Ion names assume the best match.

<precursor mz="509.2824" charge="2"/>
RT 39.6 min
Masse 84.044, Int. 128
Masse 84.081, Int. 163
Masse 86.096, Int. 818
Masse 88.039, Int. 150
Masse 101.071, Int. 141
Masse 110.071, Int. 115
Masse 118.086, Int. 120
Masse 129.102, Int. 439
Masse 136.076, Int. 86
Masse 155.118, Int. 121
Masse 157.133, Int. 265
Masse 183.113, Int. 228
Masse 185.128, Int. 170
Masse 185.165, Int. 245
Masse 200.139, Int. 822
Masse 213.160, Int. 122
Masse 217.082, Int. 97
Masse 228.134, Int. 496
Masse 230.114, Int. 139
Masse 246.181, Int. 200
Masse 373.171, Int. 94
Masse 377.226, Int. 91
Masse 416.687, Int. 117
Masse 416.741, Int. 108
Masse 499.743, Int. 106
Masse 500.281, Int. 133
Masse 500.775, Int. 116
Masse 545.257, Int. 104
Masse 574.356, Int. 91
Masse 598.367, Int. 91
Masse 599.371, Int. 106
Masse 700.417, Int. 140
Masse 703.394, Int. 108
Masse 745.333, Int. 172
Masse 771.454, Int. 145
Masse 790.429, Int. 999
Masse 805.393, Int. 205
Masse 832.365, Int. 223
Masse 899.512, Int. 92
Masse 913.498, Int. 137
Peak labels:
118.086  y1 +V
246.181  y2 +K
574.356  y5 +TQV
703.394  y6 +E
790.429  y7 +S
228.134  b2 +NL
545.257  b5 +SET
200.139  a2
500.281  parent-H2O²⁺
217.082  SE internal
230.114  TQ internal
84.044  imm E-H2O
84.081  imm K-NH3
86.096  imm L/I
101.071  imm Q
Peptide: NLSETQVKV - confident, 99%
Chemical formula: C43H76N12O16
Monoisotopic mass: 1016.5502 Da
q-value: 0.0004
Stretches of unproven order: N1-L2, Q6-V7

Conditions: Species sampled: Homo sapiens. Sample details: run type: fraction series; strain: SK-N-MC expressing HLA-A*02:01; material: cells; health: Ewing sarcoma; treatment: interferon gamma; dose: 100 IU/mL; time: 24 h; extract: HLA class I peptides (bb7.2 immunoprecipitation); fraction: 3. Take into account that no protease digestion was applied to these peptides. Tandem mass spectra were obtained on Orbitrap Fusion by means of HCD fragmentation.